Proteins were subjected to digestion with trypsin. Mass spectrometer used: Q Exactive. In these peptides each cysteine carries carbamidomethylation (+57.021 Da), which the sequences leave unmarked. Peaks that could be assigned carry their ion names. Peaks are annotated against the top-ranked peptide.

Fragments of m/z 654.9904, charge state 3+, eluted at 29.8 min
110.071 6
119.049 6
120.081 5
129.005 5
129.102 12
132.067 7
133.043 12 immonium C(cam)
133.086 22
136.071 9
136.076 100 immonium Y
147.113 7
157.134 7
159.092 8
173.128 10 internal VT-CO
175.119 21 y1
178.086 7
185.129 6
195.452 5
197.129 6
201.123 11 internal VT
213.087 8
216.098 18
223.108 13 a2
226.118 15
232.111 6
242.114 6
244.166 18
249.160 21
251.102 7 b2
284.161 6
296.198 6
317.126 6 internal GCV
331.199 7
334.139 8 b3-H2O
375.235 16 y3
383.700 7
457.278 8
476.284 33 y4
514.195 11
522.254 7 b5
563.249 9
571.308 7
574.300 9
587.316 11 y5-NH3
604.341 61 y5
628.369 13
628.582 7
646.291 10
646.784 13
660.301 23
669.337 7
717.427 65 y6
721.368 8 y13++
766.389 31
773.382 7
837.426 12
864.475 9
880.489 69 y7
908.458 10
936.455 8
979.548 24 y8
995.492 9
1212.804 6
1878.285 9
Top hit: YSTAVTGSGCVYIQTSLR, 0.99
Molecular formula: C84H135N23O29S; Bond coverage: 9 of 17; Neutral mass: 1961.949 Da